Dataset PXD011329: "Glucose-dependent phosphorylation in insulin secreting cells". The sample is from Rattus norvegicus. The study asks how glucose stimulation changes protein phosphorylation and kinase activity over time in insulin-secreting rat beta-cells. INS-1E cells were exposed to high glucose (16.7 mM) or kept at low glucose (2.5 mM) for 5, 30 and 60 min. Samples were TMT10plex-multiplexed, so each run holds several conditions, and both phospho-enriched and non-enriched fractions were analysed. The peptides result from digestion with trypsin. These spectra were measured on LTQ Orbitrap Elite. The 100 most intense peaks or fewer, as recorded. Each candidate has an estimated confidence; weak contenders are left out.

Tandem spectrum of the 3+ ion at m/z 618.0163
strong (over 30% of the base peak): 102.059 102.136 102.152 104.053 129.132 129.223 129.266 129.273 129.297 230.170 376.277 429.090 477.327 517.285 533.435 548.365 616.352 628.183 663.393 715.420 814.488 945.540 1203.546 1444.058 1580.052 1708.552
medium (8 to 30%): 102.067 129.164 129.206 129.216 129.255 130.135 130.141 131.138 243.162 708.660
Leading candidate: [TMT6plex]-TADVVVMMLDATK[TMT6plex] - secure
PTMs: a TMT 6/10/11-plex tag on the N-terminus and a TMT 6/10/11-plex tag on K13
Calculated monoisotopic mass: 1851.0251 Da
Mass error: +1.0 ppm
Explained intensity: 53%
Bonds covered: 9 of 12
Species: Rattus norvegicus
Peaks accounted for:
* 376.277 = y(1)
* 477.327 = y(2)
* 548.365 = y(3)
* 663.393 = y(4)
* 517.285 = b(3)
* 616.352 = b(4)
* 715.420 = b(5)
* 814.488 = b(6)
* 945.540 = b(7)
* 104.053 = immonium M
* 230.170 = cleaved tag
* 129.132 = reporter ion
* 130.135 = reporter ion
* 130.141 = reporter ion
* 131.138 = reporter ion